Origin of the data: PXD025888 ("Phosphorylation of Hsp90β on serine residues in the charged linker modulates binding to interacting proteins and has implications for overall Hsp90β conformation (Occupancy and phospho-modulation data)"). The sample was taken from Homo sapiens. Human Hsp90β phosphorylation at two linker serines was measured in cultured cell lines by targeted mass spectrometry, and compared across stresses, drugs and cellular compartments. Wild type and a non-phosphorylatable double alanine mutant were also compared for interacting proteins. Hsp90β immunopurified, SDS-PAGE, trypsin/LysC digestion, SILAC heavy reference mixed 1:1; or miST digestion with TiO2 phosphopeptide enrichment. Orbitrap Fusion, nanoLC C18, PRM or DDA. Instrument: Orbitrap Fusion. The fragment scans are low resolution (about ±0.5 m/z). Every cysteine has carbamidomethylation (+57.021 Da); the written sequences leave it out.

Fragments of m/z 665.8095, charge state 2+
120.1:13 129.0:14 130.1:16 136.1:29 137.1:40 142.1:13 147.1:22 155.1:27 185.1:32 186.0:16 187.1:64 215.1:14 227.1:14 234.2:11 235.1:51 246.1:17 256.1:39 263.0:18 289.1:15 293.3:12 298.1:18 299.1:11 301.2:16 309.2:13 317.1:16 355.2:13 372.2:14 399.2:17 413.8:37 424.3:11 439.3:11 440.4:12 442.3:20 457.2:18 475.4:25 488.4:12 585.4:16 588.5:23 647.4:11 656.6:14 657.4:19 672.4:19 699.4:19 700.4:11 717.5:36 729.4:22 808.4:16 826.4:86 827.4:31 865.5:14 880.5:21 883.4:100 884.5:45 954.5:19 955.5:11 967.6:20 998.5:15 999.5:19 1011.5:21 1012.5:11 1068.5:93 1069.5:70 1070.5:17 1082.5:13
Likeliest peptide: MMGGAGPGSSLEAR(+10.01) - almost certain, 99%
Modified residues: a heavy SILAC label on R14; Molecular formula: C46[13C]6H89N13[15N]4O19S2; Error: -0.0 ppm; Explained intensity: 50%; Bond coverage: 10 of 13; Organism: Homo sapiens; Precursor neutral mass: 1329.604 Da; Residues whose order the peaks leave open: S10-E12
Annotation: 883.4 [y9], 1068.5 [y12], 826.4 [y8], 1069.5 [y12 M+1], 235.1 [a2], 884.5 [y9 M+1], 256.1 [y2], 413.8 [y8^2], 185.1 [y1], 827.4 [y8 M+1], 729.4 [y7], 1011.5 [y11], 442.3 [y9^2], 672.4 [y6], 954.5 [y10], 263.0 [b2], 585.4 [y5], 808.4 [y8-H2O], 865.5 [y9-H2O], 955.5 [y10 M+1], 1012.5 [y11 M+1]